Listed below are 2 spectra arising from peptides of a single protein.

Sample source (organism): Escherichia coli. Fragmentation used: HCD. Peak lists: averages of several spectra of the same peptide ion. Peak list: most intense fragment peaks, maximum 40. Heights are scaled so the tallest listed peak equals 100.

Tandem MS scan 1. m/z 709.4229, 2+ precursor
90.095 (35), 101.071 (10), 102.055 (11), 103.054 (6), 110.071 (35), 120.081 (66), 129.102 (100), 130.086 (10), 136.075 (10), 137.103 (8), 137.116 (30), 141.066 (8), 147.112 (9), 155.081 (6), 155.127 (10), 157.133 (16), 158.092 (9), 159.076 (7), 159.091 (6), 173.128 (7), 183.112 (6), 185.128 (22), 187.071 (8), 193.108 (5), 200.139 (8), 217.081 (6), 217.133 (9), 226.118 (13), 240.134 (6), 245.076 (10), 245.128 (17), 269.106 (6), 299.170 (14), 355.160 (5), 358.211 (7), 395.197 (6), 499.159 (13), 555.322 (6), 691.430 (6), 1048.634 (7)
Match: LANAPFIK[+8.0142]VEATK[+8.0142]
How sure: 99%
Fragment matches: {"120.081": "imm. F", "137.116": "y1-H2O+", "185.128": "b2+", "157.133": "a2+", "299.170": "b3+", "102.055": "imm. E", "155.127": "y1+", "358.211": "internal-PFI", "1048.634": "y9+", "691.430": "y6+", "555.322": "y5+"}

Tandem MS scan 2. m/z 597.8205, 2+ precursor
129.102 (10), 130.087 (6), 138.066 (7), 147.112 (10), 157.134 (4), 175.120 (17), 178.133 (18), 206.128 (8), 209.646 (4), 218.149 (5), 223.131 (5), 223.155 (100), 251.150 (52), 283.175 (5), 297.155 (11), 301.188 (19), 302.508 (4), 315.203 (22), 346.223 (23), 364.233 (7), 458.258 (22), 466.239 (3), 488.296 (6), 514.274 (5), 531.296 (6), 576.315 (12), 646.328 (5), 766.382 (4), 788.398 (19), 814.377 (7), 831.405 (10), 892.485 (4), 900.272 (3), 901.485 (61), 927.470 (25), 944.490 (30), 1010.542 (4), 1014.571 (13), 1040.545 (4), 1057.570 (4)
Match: HIIGQDNAK[+43.0058]R
How sure: 99%
Fragment matches: {"223.155": "a2+", "251.150": "b2+", "944.490": "y8+", "927.470": "y8-NH3+", "346.223": "y2+", "175.120": "y1+", "831.405": "y7+", "364.233": "b3+", "814.377": "y7-NH3+", "531.296": "y4+", "514.274": "y4-NH3+", "646.328": "y5+", "1040.545": "y9-NH3+", "1057.570": "y9+"}

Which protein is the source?
ATP-dependent protease ATPase subunit HslU (hslU, P0A6H5).

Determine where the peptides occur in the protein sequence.
HIIGQDNAKR (16-25), LANAPFIKVEATK (73-85).

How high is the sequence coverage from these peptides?
They cover 5% of the protein, 23 of its 443 residues.